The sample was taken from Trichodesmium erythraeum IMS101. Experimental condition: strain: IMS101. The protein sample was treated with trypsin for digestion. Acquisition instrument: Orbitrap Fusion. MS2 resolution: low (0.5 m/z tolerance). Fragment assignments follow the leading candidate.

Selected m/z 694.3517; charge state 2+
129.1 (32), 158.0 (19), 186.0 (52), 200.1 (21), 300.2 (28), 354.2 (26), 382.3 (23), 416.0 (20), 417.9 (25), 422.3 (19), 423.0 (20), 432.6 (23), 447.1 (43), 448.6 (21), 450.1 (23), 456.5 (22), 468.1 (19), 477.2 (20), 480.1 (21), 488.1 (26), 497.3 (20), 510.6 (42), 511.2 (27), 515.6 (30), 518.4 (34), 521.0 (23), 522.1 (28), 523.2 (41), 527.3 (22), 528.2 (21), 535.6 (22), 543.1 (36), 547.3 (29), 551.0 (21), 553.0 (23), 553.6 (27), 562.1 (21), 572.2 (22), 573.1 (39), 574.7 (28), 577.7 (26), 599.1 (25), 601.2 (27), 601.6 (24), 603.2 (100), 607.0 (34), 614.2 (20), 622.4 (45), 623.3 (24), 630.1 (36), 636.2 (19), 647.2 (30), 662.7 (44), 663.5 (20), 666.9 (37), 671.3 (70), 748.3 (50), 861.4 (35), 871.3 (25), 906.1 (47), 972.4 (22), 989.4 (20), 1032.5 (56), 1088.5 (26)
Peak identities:
y4+	447.1
y5+	562.1
y6+	748.3
y7+	861.4
y8+	989.4
y9+	1088.5
b2+	186.0
b3+	300.2
b5+	527.3
y8-NH3+	972.4
a2+	158.0
Sequences that fit:
- NANVQIWDDKGK [confident]
Mass error: -0.2 ppm
Bond coverage: 7 of 11
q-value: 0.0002
Protein: Peptidase-like (Tery_1892, Q114C6)
Residues: 177-188
Organism: Trichodesmium erythraeum
Order taken from the database: N1-A2, D9-K12